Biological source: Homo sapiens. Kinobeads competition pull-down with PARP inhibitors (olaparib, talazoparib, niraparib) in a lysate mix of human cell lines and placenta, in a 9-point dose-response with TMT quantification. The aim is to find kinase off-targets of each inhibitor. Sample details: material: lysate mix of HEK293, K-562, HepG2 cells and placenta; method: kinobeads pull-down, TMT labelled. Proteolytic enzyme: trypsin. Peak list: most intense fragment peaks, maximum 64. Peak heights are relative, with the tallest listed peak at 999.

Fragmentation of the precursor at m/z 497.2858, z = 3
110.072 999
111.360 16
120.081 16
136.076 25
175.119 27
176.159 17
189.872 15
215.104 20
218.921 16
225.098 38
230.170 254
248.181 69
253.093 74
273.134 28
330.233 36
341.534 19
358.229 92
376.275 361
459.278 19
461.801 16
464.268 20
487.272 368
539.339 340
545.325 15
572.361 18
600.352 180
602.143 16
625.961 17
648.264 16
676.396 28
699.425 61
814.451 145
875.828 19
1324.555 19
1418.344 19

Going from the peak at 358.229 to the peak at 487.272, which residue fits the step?
The residue mass of glutamate (E) is 129.043, which matches the gap of 129.043.

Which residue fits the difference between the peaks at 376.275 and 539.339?
Here the gap is 163.064, a match for tyrosine (Y) with its residue mass of 163.063.

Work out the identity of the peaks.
{"110.072": "Imm-H", "487.272": "b_2", "376.275": "y_1", "539.339": "y_2", "230.170": "intact tag", "600.352": "b_3", "814.451": "b_5", "358.229": "b_1", "253.093": "int. DH", "699.425": "b_4", "225.098": "int. DH-CO", "330.233": "a_1", "676.396": "y_3", "136.076": "Imm-Y", "215.104": "int. VD", "459.278": "a_2", "572.361": "a_3"}

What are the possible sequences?
(tmt)-QELVDHYK(tmt), secure

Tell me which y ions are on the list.
y1, y2 and y3.

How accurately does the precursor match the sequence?
m/z (calc) = 497.2854; error = +0.9 ppm.

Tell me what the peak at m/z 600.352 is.
At m/z 600.352 the ion is b_3, which denotes the first 3 residues (QEL), charge 1+.

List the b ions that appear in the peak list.
b1, b2, b3, b4 and b5.